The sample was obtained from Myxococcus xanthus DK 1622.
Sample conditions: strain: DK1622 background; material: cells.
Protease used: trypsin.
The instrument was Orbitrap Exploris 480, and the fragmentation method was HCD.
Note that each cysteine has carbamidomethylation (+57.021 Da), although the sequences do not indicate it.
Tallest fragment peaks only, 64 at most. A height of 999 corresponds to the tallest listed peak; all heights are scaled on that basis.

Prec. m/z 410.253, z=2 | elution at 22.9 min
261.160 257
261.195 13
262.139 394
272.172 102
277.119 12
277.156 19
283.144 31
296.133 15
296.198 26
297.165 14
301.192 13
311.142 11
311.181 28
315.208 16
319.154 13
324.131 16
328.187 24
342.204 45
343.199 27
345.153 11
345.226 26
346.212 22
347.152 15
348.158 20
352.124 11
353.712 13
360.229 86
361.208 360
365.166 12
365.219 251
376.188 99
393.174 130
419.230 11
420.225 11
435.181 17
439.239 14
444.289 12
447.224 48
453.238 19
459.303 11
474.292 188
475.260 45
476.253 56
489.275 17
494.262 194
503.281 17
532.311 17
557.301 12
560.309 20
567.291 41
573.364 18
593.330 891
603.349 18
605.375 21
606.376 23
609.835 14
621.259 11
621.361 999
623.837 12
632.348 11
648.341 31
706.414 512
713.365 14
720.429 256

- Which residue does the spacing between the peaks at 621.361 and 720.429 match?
  Taking the difference yields 99.068, in agreement with valine (V), residue mass 99.068.

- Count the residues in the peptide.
  Its length is 7 residues.

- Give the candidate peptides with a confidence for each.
  VVFLVDK
Probability correct: 98%

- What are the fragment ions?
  [(261.16, "internal FL"), (262.14, "y2"), (311.18, "y5^2+"), (328.19, "internal LVD"), (343.20, "y3-H2O"), (346.21, "b3"), (360.23, "internal VFL"), (361.21, "y3"), (474.29, "y4"), (603.35, "y5-H2O"), (621.36, "y5"), (720.43, "y6")]

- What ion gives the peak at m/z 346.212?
  The peak at m/z 346.212 is b3: the first 3 residues (VVF), charge 1+.

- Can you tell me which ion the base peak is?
  The m/z 621.361 peak is y5, meaning the last 5 residues (FLVDK), charge 1+.